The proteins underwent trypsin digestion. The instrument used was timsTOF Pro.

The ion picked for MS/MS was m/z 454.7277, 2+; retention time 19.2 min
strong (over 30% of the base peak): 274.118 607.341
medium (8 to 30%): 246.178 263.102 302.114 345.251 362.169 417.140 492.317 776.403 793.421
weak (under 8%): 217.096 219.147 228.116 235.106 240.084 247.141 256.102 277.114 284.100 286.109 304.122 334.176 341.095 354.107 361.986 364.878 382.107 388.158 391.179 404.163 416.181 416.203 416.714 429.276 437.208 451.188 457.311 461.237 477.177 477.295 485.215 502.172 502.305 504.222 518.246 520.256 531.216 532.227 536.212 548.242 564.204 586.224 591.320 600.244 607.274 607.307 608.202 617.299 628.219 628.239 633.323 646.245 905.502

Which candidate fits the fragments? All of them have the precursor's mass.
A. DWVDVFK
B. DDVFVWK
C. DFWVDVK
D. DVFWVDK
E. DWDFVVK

E
How many b and y ions match? 3 for A, 1 for B, 4 for C, 3 for D and 8 for E.

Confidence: near certain, 99%
Marked peaks: y2 = 246.178 | y3 = 345.251 | y4 = 492.317 | y5 = 607.341 | y6 = 793.421 | b2 = 302.114 | b3 = 417.140 | b4 = 564.204 | y6-NH3 = 776.403 | b2-H2O = 284.100 | a2 = 274.118 | a4 = 536.212 | int FV-CO = 219.147 | int DF-CO = 235.106 | int FV = 247.141 | int DF = 263.102 | int DFV = 362.169 | int DFVV = 461.237